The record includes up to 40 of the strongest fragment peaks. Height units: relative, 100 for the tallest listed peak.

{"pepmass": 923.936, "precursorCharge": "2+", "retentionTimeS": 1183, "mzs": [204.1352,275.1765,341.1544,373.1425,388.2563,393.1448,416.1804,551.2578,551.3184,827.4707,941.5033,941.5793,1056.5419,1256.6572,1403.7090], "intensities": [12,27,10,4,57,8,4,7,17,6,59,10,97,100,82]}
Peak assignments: 204.1352 (y2), 275.1765 (y3), 388.2563 (y4), 551.3184 (y5), 827.4707 (y7), 941.5033 (y9), 1056.5419 (y10), 1256.6572 (y12), 1403.7090 (y13), 373.1425 (b4), 393.1448 (int DGGY)
Top candidate: GEADAM(ox)SLDGGYLYIAGK
ID confidence: very strong
Modified residues: oxidation on M6
Explained intensity: 94%
Cleavages seen: 10 of 17
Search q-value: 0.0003
Protein: Serotransferrin (TF, Q29443)
Location: 406-423
Protein's organism: Bos taurus
Measured neutral mass: 1845.857 Da
Stretches of unproven order: G1-D4, S7-L8, Y12-L13, G17-K18

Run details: The sample was sourced from Homo sapiens. Recorded for this sample: strain: SiHa (cervical carcinoma); material: cells; treatment: RB-8 peptide (LIIPATSTKFL); dose: 490.625 µg/mL; time: 24 h; medium: DMEM with 10% fetal bovine serum; method: nanoLC-Q-TOF shotgun proteomics. Proteins were subjected to digestion with trypsin.